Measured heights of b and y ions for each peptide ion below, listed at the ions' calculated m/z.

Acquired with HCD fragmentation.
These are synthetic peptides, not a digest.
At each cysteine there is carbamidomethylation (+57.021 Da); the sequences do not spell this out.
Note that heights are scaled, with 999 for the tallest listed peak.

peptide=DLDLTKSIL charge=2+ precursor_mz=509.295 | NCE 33
132.102	590	y1
229.118	999	b2
245.186	45	y2
344.145	681	b3
457.229	91	b4
460.313	363	y4
558.277	182	b5
561.361	500	y5
674.445	272	y6
686.372	45	b6
773.404	363	b7
789.472	636	y7

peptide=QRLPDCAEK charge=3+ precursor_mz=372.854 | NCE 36
147.113	777	y1
276.155	389	y2
285.167	999	b2
347.193	389	y3
398.251	472	b3
495.304	111	b4
507.223	416	y4
610.331	333	b5
622.250	250	y5
719.303	111	y6

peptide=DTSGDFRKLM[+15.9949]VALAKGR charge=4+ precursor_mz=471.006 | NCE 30
217.082	90	b2
232.140	20	y2
360.235	30	y3
431.272	70	y4
469.287	200	y12^3
507.629	20	y13^3
526.636	190	y14^3
544.357	90	y5
555.647	999	y15^3
589.330	60	y16^3
615.394	40	y6
714.462	20	y7

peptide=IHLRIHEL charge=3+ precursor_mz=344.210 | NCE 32
132.102	709	y1
251.150	889	b2
260.671	220	b4^2
334.198	90	y5^2
364.234	80	b3
385.743	80	b6^2
390.740	70	y6^2
398.203	170	y3
450.264	170	b7^2
459.269	480	y7^2
511.287	70	y4
520.335	999	b4
633.419	120	b5
667.389	719	y5
770.478	60	b6
780.473	749	y6

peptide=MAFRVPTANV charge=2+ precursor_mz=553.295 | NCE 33
118.086	210	y1
203.085	320	b2
232.129	420	y2
303.166	120	y3
351.691	90	b6^2
402.215	80	b7^2
437.734	50	b8^2
494.755	30	b9^2
501.267	170	y5
506.254	619	b4
605.323	589	b5
702.376	40	b6
756.436	120	y7
803.423	500	b7
874.460	999	b8
903.505	539	y8
974.542	340	y9
988.503	619	b9

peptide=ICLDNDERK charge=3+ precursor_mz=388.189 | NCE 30
147.113	50	y1
152.111	20	y2^2
216.632	10	y3^2
274.122	280	b2
303.214	160	y2
331.167	120	y5^2
388.680	170	y6^2
432.257	450	y3
445.222	220	y7^2
525.238	340	y8^2
547.283	190	y4
661.326	410	y5
776.353	999	y6
889.437	150	y7

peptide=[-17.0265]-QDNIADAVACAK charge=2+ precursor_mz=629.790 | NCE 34
147.113	170	y1
218.150	160	y2
227.066	200	b2
341.109	989	b3
378.181	420	y3
449.218	629	y4
454.193	420	b4
525.230	120	b5
548.286	290	y5
619.323	370	y6
640.257	80	b6
711.294	30	b7
734.350	609	y7
805.387	999	y8
918.471	30	y9

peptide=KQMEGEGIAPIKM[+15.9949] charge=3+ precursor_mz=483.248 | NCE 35
166.053	490	y1
252.646	849	y4^2
257.161	40	b2
288.165	170	y5^2
294.148	769	y2
352.158	40	b6^2
380.668	30	b7^2
388.201	70	b3
407.232	190	y3
504.285	999	y4
517.244	60	b4
574.265	100	b5
575.322	450	y5
688.406	20	y6
703.308	70	b6
745.428	20	y7
760.329	539	b7
873.413	150	b8
944.451	20	b9

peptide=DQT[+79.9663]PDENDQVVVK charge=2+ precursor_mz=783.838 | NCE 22
147.113	260	y1
244.093	410	b2
246.181	320	y2
345.250	320	y3
425.107	769	b3
444.318	80	y4
571.788	110	y10^2
572.377	60	y5
662.295	220	y11^2
687.404	80	y6
726.324	250	y12^2
801.446	140	y7
930.489	90	y8
995.299	50	b8
1045.516	70	y9
1142.569	999	y10
1222.426	80	b10
1321.494	80	b11
1323.583	160	y11
1420.563	90	b12